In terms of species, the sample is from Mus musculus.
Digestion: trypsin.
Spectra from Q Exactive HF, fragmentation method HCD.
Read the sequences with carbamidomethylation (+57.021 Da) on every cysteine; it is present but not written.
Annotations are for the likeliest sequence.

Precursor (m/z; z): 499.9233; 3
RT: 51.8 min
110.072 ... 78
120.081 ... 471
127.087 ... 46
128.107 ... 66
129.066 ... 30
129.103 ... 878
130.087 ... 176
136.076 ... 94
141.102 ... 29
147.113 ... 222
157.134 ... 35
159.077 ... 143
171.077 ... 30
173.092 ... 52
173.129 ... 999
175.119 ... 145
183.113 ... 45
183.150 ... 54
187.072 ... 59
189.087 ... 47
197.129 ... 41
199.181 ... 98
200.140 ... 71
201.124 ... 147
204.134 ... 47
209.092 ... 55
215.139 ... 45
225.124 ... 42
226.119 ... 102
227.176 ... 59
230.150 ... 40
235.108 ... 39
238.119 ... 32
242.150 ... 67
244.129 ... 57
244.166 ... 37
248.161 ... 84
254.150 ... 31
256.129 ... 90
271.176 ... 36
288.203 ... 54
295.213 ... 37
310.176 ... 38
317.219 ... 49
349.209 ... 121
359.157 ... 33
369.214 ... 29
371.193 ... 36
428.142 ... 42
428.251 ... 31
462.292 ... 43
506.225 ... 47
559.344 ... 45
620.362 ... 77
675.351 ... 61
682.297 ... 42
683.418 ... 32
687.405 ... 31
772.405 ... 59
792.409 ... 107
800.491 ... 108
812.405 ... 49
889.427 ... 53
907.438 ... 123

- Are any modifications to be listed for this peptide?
  No, there is none to report.

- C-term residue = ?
  It is lysine (K).

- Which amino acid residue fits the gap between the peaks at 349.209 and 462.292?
  Subtraction gives 113.083, which matches the residue mass of leucine or isoleucine (L/I) (113.084).

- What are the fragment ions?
  m/z 147.113: y1 +K
m/z 248.161: y2 +T
m/z 349.209: y3 +T
m/z 462.292: y4 +I
m/z 620.362: y6 +GT
m/z 792.409: y8 +GD
m/z 907.438: y9 +D
m/z 201.124: b2 +SL
m/z 129.103: y1-18
m/z 130.087: y1-17
m/z 230.150: y2-18
m/z 889.427: y9-18
m/z 183.113: b2-18
m/z 173.129: a2
m/z 159.077: internal GT
m/z 197.129: internal TI-18
m/z 215.139: internal TI
m/z 244.129: internal DK
m/z 359.157: internal DKD
m/z 506.225: internal FDKD
m/z 120.081: imm. F

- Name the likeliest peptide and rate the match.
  {"SLFDKDGDGTITTK": "very high"}

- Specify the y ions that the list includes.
  y1, y2, y3, y4, y6, y8 and y9.

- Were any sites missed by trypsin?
  After K5; 1 in total.

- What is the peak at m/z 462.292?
  m/z 462.292 is assigned as y4, that is, the last 4 residues (ITTK), charge 1+.